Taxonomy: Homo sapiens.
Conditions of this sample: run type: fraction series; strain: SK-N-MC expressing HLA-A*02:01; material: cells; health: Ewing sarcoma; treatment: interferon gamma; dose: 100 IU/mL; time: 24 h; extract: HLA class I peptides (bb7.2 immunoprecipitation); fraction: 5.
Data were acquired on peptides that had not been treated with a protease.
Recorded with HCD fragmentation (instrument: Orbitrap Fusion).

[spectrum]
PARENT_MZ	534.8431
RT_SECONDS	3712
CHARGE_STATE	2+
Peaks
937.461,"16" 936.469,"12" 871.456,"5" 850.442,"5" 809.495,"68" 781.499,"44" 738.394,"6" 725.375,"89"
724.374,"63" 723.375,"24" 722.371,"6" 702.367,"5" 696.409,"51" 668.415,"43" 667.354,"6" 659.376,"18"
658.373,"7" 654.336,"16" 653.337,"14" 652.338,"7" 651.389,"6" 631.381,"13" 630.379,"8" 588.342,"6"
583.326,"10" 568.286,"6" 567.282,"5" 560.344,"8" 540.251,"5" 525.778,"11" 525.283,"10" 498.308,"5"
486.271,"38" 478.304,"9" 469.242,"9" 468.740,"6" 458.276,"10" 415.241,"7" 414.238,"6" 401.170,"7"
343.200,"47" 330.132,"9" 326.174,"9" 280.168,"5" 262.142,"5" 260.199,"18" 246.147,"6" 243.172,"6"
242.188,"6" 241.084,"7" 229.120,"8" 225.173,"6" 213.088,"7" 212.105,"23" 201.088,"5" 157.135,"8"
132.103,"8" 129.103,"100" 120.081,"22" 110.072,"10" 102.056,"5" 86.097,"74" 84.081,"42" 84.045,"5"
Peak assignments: 132.103 = y1 +L | 260.199 = y2 +K | 486.271 = b4 | 583.326 = b5 +P | 696.409 = b6 +L | 809.495 = b7 +L | 242.188 = y2-H2O | 243.172 = y2-NH3 | 469.242 = b4-NH3 | 458.276 = a4 | 668.415 = a6 | 781.499 = a7 | 84.045 = E-H2O immonium | 84.081 = K-NH3 immonium | 86.097 = L/I immonium | 102.056 = E immonium
Top candidate: RLSEPLLKL
Chance of being right: 0.99
Also possible: none close
Precursor error: +1.3 ppm; Species: Homo sapiens; Residues the ladder does not order: R1-E4